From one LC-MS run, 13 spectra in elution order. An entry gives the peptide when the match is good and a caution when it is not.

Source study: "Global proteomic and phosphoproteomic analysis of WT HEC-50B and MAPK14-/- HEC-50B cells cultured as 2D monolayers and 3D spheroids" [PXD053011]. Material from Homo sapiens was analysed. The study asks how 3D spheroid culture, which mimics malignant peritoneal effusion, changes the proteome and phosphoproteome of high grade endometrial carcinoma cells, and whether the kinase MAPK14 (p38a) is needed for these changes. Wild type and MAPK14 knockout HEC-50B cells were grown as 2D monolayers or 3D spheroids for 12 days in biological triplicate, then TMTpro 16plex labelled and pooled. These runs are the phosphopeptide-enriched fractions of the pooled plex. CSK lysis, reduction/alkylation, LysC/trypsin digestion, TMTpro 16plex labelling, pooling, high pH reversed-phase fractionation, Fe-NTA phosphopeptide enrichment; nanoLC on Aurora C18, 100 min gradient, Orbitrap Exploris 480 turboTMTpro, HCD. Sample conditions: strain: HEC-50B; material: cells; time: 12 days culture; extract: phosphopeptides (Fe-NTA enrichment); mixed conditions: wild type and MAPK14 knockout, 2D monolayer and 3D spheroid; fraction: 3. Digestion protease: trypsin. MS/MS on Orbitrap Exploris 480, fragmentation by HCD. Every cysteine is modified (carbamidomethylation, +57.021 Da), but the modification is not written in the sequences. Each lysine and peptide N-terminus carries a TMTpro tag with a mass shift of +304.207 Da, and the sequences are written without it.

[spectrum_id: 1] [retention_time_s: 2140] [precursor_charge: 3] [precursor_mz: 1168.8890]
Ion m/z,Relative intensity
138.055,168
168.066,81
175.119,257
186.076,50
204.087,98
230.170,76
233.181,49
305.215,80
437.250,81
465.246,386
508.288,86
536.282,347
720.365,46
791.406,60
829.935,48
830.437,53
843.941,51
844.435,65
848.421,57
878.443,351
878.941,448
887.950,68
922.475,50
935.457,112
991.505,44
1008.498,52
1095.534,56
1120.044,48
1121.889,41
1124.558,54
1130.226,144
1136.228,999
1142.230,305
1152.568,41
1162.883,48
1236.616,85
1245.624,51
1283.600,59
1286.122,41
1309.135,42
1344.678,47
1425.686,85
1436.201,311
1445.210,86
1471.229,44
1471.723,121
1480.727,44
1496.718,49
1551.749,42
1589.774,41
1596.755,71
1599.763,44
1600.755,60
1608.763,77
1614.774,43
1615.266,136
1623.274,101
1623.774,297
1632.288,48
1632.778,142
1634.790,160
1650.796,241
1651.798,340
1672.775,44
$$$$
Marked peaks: y1 175.119 | y9 1008.498 | y10 1095.534 | y12 1283.600 | y14 1425.686 | y15 1496.718 | y17 1650.796 | b1 465.246 | b2 536.282 | b4 720.365 | b5 791.406 | b6 848.421 | b7 935.457 | b11 1245.624 | b12 1344.678 | b15^2+ 843.941 | b31^2+ 1596.755 | y17-H2O 1632.778 | y32-H3PO4^2+ 1471.229 | b16-H3PO4^2+ 878.443 | a1 437.250 | a2 508.288 | parent-NH3^3+ 1162.883 | whole tag 305.215 | b16-H3PO4^2+ isotope 878.941 | y32-H3PO4^2+ isotope 1471.723 | y17 isotope 1651.798
Possible sequences:
- CAPSAGSPAAAVGRES[Phospho]PGAAATSSSGPQAQQHR with an M+1 precursor (prob. 99%)
Share of listed intensity explained: 47%
Cleavages seen: 17 of 32
Source protein: 7SK snRNA methylphosphate capping enzyme (MEPCE, Q7L2J0)
Residues: 54-86

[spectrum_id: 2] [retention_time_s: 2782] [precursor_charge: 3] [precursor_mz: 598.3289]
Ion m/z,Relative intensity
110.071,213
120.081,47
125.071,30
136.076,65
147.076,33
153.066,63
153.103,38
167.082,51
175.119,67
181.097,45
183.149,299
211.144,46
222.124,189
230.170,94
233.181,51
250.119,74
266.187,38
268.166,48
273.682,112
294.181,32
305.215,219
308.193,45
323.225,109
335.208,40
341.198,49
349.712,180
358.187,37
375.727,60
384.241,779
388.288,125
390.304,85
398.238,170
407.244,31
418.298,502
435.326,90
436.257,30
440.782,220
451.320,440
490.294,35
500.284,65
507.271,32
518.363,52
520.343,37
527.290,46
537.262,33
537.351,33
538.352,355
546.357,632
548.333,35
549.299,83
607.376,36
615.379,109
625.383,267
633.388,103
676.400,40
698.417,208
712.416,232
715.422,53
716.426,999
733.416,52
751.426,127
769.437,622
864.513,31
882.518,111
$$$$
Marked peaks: y1 451.320 | y2 538.352 | y3 625.383 | y4 712.416 | y5 769.437 | y6 882.518 | y7^2+ 490.294 | b1 418.298 | b2 546.357 | b3 633.388 | y2-H2O 520.343 | y3-H2O 607.376 | y5-H2O 751.426 | y6-H2O 864.513 | b3-H2O 615.379 | b4-H3PO4 716.426 | a1 390.304 | a2 518.363 | int. PL-CO 183.149 | int. PL 211.144 | int. PLG 268.166 | whole tag 305.215
Possible sequences:
- LQST[Phospho]PLGSSSK (prob. 95%)
Share of listed intensity explained: 58%
Cleavages seen: 10 of 10
Source protein: Protein transport protein Sec16A (SEC16A, O15027)
Residues: 62-72

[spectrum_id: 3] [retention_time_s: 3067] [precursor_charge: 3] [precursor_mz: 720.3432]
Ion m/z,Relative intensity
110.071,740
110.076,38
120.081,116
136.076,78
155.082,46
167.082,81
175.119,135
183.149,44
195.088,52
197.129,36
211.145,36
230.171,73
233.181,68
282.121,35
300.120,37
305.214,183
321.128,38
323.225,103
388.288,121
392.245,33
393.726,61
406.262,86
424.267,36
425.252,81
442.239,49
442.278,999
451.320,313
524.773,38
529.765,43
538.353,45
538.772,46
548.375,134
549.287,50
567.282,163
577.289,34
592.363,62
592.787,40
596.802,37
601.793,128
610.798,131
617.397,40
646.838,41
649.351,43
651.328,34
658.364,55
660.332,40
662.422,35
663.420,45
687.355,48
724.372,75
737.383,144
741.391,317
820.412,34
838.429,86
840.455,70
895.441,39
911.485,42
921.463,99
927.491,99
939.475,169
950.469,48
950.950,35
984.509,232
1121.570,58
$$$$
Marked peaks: y1 175.119 | y4 442.278 | y7 741.391 | y8 840.455 | y9 927.491 | y10 984.509 | y11 1121.570 | b1 406.262 | y4-H2O 424.267 | y4-NH3 425.252 | b4-H3PO4 737.383 | b5-H3PO4 838.429 | b6-H3PO4 939.475 | b7-H3PO4^2+ 538.772 | b8-H3PO4^2+ 567.282 | b9-H3PO4^2+ 610.798 | b10-H3PO4^2+ 660.332 | parent-H3PO4^3+ 687.355 | int. PL-CO 183.149 | int. HG 195.088 | int. VP 197.129 | int. PL 211.145 | int. HGS 282.121 | int. PSD 300.120 | immonium H 110.071 | immonium F 120.081 | whole tag 305.214
Possible sequences:
- TFS[Phospho]DTTHGSVPSDPLGR with an M+1 precursor (prob. 75%)
- TFSDT[Phospho]THGSVPSDPLGR with an M+1 precursor (prob. 15%)
Positional isomers that this scan does not fully resolve.
Source protein: Leucine zipper protein 1 (LUZP1, Q86V48)
Residues: 510-526

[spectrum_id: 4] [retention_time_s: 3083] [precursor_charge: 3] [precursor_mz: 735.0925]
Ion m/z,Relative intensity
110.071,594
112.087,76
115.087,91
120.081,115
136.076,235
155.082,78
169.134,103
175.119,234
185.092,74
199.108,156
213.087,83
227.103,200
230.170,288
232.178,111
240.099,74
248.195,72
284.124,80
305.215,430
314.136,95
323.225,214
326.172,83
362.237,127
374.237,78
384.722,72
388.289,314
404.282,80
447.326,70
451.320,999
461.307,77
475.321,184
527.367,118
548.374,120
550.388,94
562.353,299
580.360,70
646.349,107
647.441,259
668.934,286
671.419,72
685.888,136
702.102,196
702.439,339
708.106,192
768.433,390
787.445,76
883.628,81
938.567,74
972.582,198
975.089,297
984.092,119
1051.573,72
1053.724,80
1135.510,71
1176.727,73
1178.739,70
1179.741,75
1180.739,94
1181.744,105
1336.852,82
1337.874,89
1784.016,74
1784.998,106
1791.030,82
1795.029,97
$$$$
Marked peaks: y1 451.320 | y2 883.628 | y4 1053.724 | y4^2+ 527.367 | y6 1336.852 | y6^2+ 668.934 | b1 362.237 | b2 475.321 | b3 562.353 | b5-H3PO4 768.433 | b5-H3PO4^2+ 384.722 | b7-H3PO4 1051.573 | a2 447.326 | parent-H3PO4^3+ 702.102 | immonium H 110.071 | whole tag 305.215 | parent-H3PO4^3+ isotope 702.439
Possible sequences:
- GLSHS[Phospho]PWAVKK with an M+1 precursor (prob. 99%)
Share of listed intensity explained: 43%
Cleavages seen: 7 of 10
Source protein: Lymphokine-activated killer T-cell-originated protein kinase (PBK, Q96KB5)
Residues: 55-65

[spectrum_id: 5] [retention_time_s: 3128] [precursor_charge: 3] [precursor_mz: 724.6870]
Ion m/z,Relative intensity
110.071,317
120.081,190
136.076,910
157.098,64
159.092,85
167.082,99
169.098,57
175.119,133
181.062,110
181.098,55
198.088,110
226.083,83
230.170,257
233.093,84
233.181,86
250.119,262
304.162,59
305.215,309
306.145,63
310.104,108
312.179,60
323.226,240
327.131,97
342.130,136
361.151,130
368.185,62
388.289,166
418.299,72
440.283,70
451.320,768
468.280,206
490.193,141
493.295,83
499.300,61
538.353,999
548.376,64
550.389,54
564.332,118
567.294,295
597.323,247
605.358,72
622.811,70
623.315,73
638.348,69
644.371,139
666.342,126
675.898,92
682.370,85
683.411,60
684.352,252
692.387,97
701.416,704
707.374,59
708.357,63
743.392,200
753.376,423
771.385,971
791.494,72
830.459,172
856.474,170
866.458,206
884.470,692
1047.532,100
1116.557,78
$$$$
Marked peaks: y1 451.320 | y2 538.353 | y3 701.416 | y4 830.459 | b1 468.280 | b2 597.323 | b3 684.352 | b4 771.385 | b5 884.470 | b6 1047.532 | y3-H2O 683.411 | b3-H2O 666.342 | b4-H2O 753.376 | b5-H2O 866.458 | b7-H3PO4 1116.557 | a1 440.283 | a4 743.392 | a5 856.474 | immonium Y 136.076 | whole tag 305.215
Possible sequences:
- YESSLYS[Phospho]QEYSK (prob. 99%)
Share of listed intensity explained: 61%
Cleavages seen: 10 of 11
Source protein: Microtubule-associated protein 1B (MAP1B, P46821)
Residues: 1165-1176

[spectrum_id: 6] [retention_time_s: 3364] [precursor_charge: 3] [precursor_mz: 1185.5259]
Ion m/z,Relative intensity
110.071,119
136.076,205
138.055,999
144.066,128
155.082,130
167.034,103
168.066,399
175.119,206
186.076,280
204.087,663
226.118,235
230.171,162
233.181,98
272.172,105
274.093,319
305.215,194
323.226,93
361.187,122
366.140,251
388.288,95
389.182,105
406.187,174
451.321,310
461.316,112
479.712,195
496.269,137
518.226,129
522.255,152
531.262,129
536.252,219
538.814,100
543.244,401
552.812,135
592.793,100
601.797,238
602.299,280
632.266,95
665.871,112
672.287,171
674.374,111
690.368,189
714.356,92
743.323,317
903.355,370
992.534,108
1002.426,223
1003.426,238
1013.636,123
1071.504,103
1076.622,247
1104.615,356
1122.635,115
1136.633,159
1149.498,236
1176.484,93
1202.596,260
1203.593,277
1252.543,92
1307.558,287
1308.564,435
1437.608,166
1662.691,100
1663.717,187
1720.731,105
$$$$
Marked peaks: y1 175.119 | y3 406.187 | y4 543.244 | y5 672.287 | y6 743.323 | y7 903.355 | y8 1002.426 | y9 1149.498 | y11 1307.558 | y14 1662.691 | y21^2+ 1176.484 | b1 461.316 | b7 1202.596 | b7^2+ 601.797 | b10^2+ 714.356 | b3-H3PO4 690.368 | b5-H2O^2+ 479.712 | b6-H2O 1071.504 | b6-H3PO4^2+ 496.269 | b6-H2O^2+ 536.252 | b7-H3PO4 1104.615 | b7-H3PO4^2+ 552.812 | b7-H2O^2+ 592.793 | int. PGA 226.118 | int. PGAY 389.182 | int. PGAYE 518.226 | immonium H 110.071 | immonium Y 136.076 | whole tag 305.215 | b7^2+ isotope 602.299 | y8 isotope 1003.426 | b7 isotope 1203.593 | y11 isotope 1308.564
Possible sequences:
- RCS[Phospho]STLLPGAYEN[Deamidated]GPEEGTFVCAEHCAR with an M+1 precursor (prob. 85%)
- something unlisted (prob. 15%)
Share of listed intensity explained: 53%
Cleavages seen: 13 of 27
Source protein: MICAL-like protein 1 (MICALL1, Q8N3F8)
Residues: 193-220

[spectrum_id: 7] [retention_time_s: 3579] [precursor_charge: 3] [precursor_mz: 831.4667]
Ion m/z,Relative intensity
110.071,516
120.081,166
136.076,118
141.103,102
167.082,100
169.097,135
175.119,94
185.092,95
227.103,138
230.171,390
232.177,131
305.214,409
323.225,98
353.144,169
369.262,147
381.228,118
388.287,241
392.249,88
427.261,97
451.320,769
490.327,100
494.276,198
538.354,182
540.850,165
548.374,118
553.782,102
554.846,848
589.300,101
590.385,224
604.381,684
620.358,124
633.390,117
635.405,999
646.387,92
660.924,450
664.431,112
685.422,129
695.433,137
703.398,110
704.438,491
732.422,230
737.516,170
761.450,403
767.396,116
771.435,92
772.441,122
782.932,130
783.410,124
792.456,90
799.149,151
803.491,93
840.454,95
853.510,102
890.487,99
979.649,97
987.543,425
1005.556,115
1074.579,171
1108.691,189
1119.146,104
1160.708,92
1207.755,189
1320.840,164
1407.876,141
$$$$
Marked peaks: y1 451.320 | y2 538.354 | y3 635.405 | b1 737.516 | b1^2+ 369.262 | b3 979.649 | b3^2+ 490.327 | b4 1108.691 | b4^2+ 554.846 | b5 1207.755 | b5^2+ 604.381 | b6 1320.840 | b6^2+ 660.924 | b7 1407.876 | b7^2+ 704.438 | y5-H3PO4 761.450 | y5-H3PO4^2+ 381.228 | y6-H3PO4 890.487 | y7-H3PO4 987.543 | y7-H3PO4^2+ 494.276 | y8-H3PO4 1074.579 | b7-H2O^2+ 695.433 | int. SP-H2O 167.082 | int. SP 185.092 | int. PE 227.103 | whole tag 305.214
Possible sequences:
- KIEEVLSPEGS[Phospho]PSK (prob. 99%)
Share of listed intensity explained: 59%
Cleavages seen: 9 of 13
Source protein: Gamma-adducin (ADD3, Q9UEY8)
Residues: 667-680

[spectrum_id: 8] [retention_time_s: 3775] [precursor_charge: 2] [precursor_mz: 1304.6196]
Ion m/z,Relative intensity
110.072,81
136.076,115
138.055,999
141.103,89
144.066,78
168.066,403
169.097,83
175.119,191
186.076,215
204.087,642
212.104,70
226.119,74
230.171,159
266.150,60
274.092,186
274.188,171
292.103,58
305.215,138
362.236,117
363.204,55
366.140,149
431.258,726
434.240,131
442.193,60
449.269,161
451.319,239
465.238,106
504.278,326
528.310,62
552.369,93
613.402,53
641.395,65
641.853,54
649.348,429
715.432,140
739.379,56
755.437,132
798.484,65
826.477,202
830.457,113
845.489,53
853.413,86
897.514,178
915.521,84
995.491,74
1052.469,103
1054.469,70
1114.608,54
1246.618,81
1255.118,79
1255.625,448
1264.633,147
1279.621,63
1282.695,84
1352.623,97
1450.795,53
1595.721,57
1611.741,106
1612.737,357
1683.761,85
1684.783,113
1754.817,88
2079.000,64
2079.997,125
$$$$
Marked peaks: y1 175.119 | y2 274.188 | y4 504.278 | y9 1052.469 | y14 1611.741 | b1 362.236 | b4 739.379 | b5 853.413 | b7 995.491 | b2-H3PO4 431.258 | b3-H3PO4 528.310 | b4-H3PO4 641.395 | b5-H3PO4 755.437 | b6-H3PO4 826.477 | b7-H3PO4 897.514 | b14-H2O 1754.817 | immonium Y 136.076 | whole tag 305.215 | y14 isotope 1612.737
Possible sequences:
- GS[Phospho]PLNAAPYGIESMSQDTEVR with an M+2 precursor (prob. 95%)
Share of listed intensity explained: 33%
Cleavages seen: 8 of 20
Source protein: Tyrosine-protein phosphatase non-receptor type 1 (PTPN1, P18031)
Residues: 351-371

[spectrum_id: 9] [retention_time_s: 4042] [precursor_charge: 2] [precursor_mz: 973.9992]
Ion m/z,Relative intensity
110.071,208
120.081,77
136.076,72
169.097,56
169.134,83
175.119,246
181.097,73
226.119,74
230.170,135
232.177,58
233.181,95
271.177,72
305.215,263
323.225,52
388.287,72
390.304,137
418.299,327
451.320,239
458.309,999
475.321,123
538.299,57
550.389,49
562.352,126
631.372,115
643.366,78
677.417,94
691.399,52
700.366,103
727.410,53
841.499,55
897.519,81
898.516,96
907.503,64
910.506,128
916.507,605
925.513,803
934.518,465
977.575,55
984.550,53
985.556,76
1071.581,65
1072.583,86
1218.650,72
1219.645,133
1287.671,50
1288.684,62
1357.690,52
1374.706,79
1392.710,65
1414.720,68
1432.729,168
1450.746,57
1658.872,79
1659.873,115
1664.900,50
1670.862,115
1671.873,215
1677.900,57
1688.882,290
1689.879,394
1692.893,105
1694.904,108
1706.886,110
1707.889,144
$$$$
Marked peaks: y1 175.119 | y4 458.309 | y9 897.519 | y10 984.550 | y11 1071.581 | y12 1218.650 | b1 418.299 | b2 475.321 | b3 562.352 | y2-NH3 271.177 | y13-H3PO4 1287.671 | y14-H3PO4 1374.706 | b4-H3PO4 631.372 | a1 390.304 | immonium F 120.081 | whole tag 305.215 | y11 isotope 1072.583 | y13-H3PO4 isotope 1288.684
Possible sequences:
- LGSS[Phospho]FSSGPVADGIIR (prob. 98%)
Share of listed intensity explained: 32%
Cleavages seen: 9 of 15
Source protein: Protein sprouty homolog 2 (SPRY2, O43597)
Residues: 136-151

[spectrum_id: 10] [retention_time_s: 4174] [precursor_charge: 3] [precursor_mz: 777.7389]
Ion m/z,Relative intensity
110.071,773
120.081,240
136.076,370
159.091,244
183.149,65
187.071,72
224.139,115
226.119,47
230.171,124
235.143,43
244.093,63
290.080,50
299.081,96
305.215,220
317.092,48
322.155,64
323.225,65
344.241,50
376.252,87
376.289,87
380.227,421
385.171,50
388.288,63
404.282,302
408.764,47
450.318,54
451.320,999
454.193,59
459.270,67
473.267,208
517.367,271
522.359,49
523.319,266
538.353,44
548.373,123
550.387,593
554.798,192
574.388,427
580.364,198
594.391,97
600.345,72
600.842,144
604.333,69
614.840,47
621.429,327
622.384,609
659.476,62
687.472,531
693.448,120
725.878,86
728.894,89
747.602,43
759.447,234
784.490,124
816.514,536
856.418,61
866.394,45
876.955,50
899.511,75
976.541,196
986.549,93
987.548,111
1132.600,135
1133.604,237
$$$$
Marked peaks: y1 451.320 | y2 550.387 | y3 621.429 | y4 784.490 | y5 899.511 | y6 986.549 | b1 404.282 | b2 517.367 | b3 574.388 | b4 687.472 | b5 816.514 | b6 976.541 | b8-H3PO4 1132.600 | a1 376.289 | a4 659.476 | int. EC 290.080 | immonium Y 136.076 | whole tag 305.215 | y6 isotope 987.548 | b8-H3PO4 isotope 1133.604
Possible sequences:
- VIGIECSS[Phospho]ISDYAVK with an M+2 precursor (prob. 55%)
- VIGIECS[Phospho]SISDYAVK with an M+2 precursor (prob. 40%)
Positional isomers that this scan does not fully resolve.
Source protein: Protein arginine N-methyltransferase 1 (PRMT1, Q99873)
Residues: 114-128

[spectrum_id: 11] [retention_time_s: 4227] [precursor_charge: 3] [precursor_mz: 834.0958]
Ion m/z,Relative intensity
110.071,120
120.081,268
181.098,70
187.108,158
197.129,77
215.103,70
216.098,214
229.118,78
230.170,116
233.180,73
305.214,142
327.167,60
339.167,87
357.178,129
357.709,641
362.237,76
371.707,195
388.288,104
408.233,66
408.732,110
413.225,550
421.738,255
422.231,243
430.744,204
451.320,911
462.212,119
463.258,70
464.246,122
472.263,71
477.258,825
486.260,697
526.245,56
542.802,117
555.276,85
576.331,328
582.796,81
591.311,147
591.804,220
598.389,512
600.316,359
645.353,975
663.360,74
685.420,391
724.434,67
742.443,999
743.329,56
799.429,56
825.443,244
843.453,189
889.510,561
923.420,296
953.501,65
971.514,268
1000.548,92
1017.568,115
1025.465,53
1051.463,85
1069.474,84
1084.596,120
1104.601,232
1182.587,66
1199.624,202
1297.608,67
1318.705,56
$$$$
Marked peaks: y1 451.320 | y2 598.389 | y3 685.420 | y4 742.443 | y5 889.510 | y6 1017.568 | y7 1104.601 | y9 1318.705 | b1 362.237 | b2 477.258 | b3 576.331 | b4 743.329 | b9 1297.608 | y4-H2O 724.434 | y6-NH3 1000.548 | b4-H3PO4 645.353 | b6-H3PO4 843.453 | b6-H2O 923.420 | b7-H3PO4 971.514 | b8-H3PO4 1084.596 | b9-H3PO4 1199.624 | int. VS 187.108 | int. DV 215.103 | int. SQ 216.098 | int. ID 229.118 | int. PTQ 327.167 | int. QID 357.178 | int. PTQID 555.276 | immonium F 120.081 | whole tag 305.214
Possible sequences:
- GDVS[Phospho]PTQIDVSQFGSFK (prob. 99%)
Share of listed intensity explained: 60%
Cleavages seen: 13 of 16
Source protein: Microtubule-associated protein 1B (MAP1B, P46821)
Residues: 1498-1514

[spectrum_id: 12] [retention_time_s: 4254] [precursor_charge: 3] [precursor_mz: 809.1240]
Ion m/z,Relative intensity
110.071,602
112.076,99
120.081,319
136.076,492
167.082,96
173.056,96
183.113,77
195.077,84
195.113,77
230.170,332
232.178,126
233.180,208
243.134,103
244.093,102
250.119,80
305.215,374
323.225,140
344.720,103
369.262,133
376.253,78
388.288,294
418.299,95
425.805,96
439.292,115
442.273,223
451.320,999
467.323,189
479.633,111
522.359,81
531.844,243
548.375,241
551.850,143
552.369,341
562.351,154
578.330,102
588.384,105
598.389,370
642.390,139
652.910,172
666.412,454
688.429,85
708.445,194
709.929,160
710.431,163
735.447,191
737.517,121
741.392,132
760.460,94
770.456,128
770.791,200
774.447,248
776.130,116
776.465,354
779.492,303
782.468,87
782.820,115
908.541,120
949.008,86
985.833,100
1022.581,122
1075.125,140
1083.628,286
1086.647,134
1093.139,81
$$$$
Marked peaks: y1 451.320 | y2 552.369 | y3 666.412 | y4 779.492 | y5 908.541 | y6 1022.581 | b1 737.517 | b1^2+ 369.262 | b2^2+ 425.805 | b3-H3PO4^2+ 467.323 | b4-H3PO4^2+ 531.844 | b5-H3PO4^2+ 588.384 | b6-H3PO4^2+ 652.910 | b7-H3PO4^2+ 709.929 | b8-H3PO4^2+ 774.447 | parent-H3PO4^3+ 776.130 | whole tag 305.215 | b7-H3PO4^2+ isotope 710.431 | parent-H3PO4^3+ isotope 776.465
Possible sequences:
- KLT[Phospho]ELENELNTK with an M+1 precursor (prob. 99%)
Share of listed intensity explained: 40%
Cleavages seen: 8 of 11
Source protein: Afadin (AFDN, P55196)
Residues: 1813-1824

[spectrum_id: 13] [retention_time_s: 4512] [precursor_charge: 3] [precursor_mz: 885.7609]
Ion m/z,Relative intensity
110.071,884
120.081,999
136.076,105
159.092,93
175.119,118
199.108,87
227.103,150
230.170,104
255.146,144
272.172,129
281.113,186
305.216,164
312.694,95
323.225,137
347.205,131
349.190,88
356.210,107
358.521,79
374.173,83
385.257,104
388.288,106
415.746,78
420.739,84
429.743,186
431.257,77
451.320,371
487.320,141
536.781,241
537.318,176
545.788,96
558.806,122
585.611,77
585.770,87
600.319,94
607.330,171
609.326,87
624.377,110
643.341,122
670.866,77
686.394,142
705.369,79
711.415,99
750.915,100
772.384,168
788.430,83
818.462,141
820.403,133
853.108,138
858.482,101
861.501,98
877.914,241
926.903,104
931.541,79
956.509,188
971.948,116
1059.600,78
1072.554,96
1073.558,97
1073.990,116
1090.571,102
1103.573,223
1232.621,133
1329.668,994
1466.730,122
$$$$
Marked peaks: y1 175.119 | y2 272.172 | y3 385.257 | y5 643.341 | y6 772.384 | y8 956.509 | y9 1103.573 | y10 1232.621 | y11 1329.668 | y12 1466.730 | y2-NH3 255.146 | b2-H3PO4 487.320 | b3-H3PO4 624.377 | b3-H3PO4^2+ 312.694 | b4-H3PO4 711.415 | b4-H3PO4^2+ 356.210 | b5-H3PO4 858.482 | b5-H3PO4^2+ 429.743 | b7-H3PO4 1090.571 | b7-H3PO4^2+ 545.788 | b7-H2O^2+ 585.770 | int. PE-CO 199.108 | int. PE 227.103 | int. PEF 374.173 | immonium H 110.071 | immonium F 120.081 | whole tag 305.216
Possible sequences:
- S[Phospho]IHSFMTHPEFAIEEELPR with an M+1 precursor (prob. 99%)
Share of listed intensity explained: 57%
Cleavages seen: 10 of 18
Source protein: Plasma membrane calcium-transporting ATPase 4 (ATP2B4, P23634)
Residues: 1162-1180